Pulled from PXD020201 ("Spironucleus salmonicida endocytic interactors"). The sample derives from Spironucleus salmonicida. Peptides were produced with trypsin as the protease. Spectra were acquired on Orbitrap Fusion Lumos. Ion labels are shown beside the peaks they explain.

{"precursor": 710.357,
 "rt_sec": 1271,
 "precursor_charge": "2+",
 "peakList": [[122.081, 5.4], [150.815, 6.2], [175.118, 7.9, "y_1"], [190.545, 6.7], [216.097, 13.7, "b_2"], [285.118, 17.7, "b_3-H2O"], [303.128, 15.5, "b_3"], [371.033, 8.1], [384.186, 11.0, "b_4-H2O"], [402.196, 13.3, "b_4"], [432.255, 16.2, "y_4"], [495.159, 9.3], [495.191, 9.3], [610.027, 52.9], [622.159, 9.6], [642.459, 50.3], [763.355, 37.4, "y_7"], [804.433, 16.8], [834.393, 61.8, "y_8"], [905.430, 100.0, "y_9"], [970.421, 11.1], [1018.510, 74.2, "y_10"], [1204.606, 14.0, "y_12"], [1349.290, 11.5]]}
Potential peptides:
1) TNSVIAASEDGSLR [99%]
Modifications: none; Elemental formula: C57H98N18O24; Monoisotopic mass: 1418.7001 Da; Bond coverage: 8 of 13; Organism: Spironucleus salmonicida; Measured neutral mass: 1418.699 Da